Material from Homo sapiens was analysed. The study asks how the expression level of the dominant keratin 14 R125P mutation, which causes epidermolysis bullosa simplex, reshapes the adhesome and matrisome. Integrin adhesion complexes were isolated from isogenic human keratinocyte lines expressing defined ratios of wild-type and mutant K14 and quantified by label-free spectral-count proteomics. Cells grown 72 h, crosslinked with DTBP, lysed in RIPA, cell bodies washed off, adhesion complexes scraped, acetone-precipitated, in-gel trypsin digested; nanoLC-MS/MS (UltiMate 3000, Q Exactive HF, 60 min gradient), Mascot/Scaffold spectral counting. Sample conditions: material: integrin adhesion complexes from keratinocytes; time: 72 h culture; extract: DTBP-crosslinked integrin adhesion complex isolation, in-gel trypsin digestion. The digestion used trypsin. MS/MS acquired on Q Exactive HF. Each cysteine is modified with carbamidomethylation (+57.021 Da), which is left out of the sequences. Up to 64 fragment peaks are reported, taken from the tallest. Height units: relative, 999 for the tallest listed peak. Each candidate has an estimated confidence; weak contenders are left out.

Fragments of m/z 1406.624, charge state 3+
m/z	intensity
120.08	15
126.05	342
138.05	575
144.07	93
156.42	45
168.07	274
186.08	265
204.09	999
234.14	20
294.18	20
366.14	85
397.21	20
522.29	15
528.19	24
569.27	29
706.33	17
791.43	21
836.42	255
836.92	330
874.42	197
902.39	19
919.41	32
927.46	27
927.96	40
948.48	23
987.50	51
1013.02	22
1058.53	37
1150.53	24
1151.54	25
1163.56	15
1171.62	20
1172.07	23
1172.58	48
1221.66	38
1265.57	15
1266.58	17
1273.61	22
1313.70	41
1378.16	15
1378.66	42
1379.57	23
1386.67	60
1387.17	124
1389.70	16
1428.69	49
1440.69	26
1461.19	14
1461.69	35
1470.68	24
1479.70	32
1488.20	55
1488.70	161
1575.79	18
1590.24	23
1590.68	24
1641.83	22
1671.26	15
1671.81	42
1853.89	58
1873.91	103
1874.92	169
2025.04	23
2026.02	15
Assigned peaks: 120.08 Imm-F, 138.05 HexNAc fragment, 144.07 HexNAc fragment, 168.07 HexNAc-2H2O, 186.08 HexNAc-H2O, 204.09 HexNAc, 366.14 HexHexNAc, 528.19 Hex2HexNAc, 569.27 y5, 706.33 y6, 874.42 y8, 902.39 b9-NH3, 919.41 b9, 927.46 y18²⁺, 927.96 y18²⁺ iso1, 987.50 y9, 1058.53 y10, 1163.56 y23-NH3²⁺, 1171.62 y11, 1172.07 y23²⁺, 1313.70 y13, 1386.67 Y0²⁺, 1387.17 Y0²⁺ iso1, 1488.20 Y1²⁺, 1488.70 Y1²⁺ iso1, 1641.83 y16, 1853.89 y18
Suggested sequence: NISDGFDGIPDNVDAALALPAHSYSGR plus an N-glycan near 1445 Da; its composition is open, taking the precursor as the M+1 isotope peak
Certainty: 90%
Measured neutral mass: 4216.850 Da